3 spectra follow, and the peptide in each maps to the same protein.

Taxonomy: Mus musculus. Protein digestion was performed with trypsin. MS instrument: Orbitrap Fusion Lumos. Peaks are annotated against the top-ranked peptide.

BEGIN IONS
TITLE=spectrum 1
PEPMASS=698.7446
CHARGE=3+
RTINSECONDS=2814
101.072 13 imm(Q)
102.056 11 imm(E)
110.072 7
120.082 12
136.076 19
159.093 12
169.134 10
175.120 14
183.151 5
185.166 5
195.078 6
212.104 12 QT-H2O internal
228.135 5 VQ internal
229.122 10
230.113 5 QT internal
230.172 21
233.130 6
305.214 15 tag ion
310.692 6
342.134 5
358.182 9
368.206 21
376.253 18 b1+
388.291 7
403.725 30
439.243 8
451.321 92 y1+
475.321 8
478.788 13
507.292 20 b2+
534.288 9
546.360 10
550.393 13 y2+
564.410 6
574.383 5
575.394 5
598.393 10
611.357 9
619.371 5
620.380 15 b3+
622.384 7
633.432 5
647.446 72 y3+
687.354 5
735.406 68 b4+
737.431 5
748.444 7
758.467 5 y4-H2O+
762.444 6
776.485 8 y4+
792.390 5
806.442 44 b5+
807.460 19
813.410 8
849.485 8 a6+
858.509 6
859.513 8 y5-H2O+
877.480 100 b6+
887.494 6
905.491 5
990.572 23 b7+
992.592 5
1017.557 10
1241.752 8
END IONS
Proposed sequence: (+304.21)-AMLDAALVQTEPVK(+304.21) [0.99]

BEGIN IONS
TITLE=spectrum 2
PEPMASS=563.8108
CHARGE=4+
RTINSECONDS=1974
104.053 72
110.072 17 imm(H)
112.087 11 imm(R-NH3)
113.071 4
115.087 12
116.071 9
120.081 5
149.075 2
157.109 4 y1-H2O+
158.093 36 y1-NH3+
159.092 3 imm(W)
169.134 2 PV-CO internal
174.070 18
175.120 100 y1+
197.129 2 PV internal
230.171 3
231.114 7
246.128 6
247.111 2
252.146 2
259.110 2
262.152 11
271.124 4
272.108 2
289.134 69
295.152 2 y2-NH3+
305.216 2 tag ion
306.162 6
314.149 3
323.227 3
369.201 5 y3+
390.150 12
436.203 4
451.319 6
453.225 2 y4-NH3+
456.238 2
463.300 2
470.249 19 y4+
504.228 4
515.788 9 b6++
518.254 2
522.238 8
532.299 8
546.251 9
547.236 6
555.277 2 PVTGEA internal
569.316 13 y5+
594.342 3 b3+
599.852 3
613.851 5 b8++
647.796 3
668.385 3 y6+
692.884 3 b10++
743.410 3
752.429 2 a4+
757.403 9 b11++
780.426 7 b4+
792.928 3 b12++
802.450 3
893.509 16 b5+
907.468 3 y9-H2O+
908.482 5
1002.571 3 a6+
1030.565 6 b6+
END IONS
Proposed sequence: (+304.21)-STTWLHPVTGEAVVTGHR [0.99]

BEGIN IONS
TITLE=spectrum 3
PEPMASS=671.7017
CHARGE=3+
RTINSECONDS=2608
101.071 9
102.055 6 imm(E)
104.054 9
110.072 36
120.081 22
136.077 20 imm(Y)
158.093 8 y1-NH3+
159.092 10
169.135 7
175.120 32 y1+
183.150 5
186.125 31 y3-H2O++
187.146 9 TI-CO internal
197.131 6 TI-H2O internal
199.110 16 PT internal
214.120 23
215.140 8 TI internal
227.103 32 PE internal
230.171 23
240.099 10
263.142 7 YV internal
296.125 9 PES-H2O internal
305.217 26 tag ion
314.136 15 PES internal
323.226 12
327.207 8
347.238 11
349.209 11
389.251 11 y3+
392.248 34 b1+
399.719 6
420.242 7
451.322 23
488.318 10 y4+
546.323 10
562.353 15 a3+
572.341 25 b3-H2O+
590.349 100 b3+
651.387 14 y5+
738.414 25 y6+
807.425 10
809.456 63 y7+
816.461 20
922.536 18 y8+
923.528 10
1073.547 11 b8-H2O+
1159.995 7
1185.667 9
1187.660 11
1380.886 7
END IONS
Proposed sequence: (+304.21)-SPTPESSTIASYVTLR [0.99]

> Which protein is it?
Pleckstrin homology domain containing, family A member 5 (Plekha5, E9Q6H8).

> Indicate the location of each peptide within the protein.
STTWLHPVTGEAVVTGHR (36-53), AMLDAALVQTEPVK (263-276), SPTPESSTIASYVTLR (1020-1035).

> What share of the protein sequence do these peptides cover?
Sequence coverage: 48/1269 residues, 4%.